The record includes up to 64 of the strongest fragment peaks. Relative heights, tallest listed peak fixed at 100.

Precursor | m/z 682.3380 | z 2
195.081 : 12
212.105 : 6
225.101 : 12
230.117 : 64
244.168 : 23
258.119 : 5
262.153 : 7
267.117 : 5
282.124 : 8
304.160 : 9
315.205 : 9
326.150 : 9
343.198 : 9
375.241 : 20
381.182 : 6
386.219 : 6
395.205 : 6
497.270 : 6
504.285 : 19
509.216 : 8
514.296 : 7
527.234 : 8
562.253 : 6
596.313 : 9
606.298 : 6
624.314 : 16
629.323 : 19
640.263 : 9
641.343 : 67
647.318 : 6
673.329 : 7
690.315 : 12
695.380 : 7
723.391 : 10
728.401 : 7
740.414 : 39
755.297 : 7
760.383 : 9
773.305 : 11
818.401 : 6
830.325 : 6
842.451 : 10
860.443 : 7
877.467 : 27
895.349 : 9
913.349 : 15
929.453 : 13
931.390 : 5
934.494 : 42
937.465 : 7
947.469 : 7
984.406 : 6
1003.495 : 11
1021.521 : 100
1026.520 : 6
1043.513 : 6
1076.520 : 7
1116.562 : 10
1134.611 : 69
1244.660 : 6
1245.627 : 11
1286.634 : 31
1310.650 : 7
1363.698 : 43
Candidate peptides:
- TQISGHVHELSR (very high, 99%)
Formula: C57H94N20O19; Bonds covered: 9 of 11; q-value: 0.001; Source protein: Phenylalanine-4-hydroxylase (PAH, A0A671WTF0); Taxon: Sparus aurata; Observed mass: 1362.661 Da; Residues the ladder does not order: T1-Q2, S11-R12
What each peak is:
195.081 : 12 [?]
212.105 : 6 [b2-H2O]
225.101 : 12 [?]
230.117 : 64 [b2]
244.168 : 23 [?]
258.119 : 5 [?]
262.153 : 7 [y2]
267.117 : 5 [?]
282.124 : 8 [int(SGH)]
304.160 : 9 [?]
315.205 : 9 [a3]
326.150 : 9 [?]
343.198 : 9 [b3]
375.241 : 20 [y3]
381.182 : 6 [?]
386.219 : 6 [?]
395.205 : 6 [int(ISGH)]
497.270 : 6 [?]
504.285 : 19 [y4]
509.216 : 8 [?]
514.296 : 7 [?]
527.234 : 8 [?]
562.253 : 6 [?]
596.313 : 9 [a6]
606.298 : 6 [b6-H2O]
624.314 : 16 [b6]
629.323 : 19 [?]
640.263 : 9 [?]
641.343 : 67 [y5]
647.318 : 6 [?]
673.329 : 7 [?]
690.315 : 12 [?]
695.380 : 7 [?]
723.391 : 10 [b7]
728.401 : 7 [?]
740.414 : 39 [y6]
755.297 : 7 [?]
760.383 : 9 [?]
773.305 : 11 [?]
818.401 : 6 [?]
830.325 : 6 [?]
842.451 : 10 [b8-H2O]
860.443 : 7 [b8]
877.467 : 27 [y7]
895.349 : 9 [?]
913.349 : 15 [?]
929.453 : 13 [?]
931.390 : 5 [?]
934.494 : 42 [y8]
937.465 : 7 [?]
947.469 : 7 [?]
984.406 : 6 [?]
1003.495 : 11 [y9-H2O]
1021.521 : 100 [y9]
1026.520 : 6 [?]
1043.513 : 6 [?]
1076.520 : 7 [?]
1116.562 : 10 [?]
1134.611 : 69 [y10]
1244.660 : 6 [y11-H2O]
1245.627 : 11 [y11-NH3]
1286.634 : 31 [?]
1310.650 : 7 [?]
1363.698 : 43 [?]

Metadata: Sample organism: Sparus aurata. Liver lysed in urea/thiourea/CHAPS buffer with TissueLyser; filter-aided sample preparation (reduction, alkylation, trypsin); nanoLC (NanoAcquity) coupled to Q-TOF Ultima MS/MS; Sequest-HT in Proteome Discoverer; label-free quantification. Experimental condition: material: liver (pool of three fish); time: t0 (start, 18 °C); medium: experimental feed formulation; setting: recirculating aquaculture system tanks; extract: urea/thiourea/CHAPS protein extract, filter-aided tryptic digest. Digestion protease: trypsin. MS instrument: Q-Tof Ultima.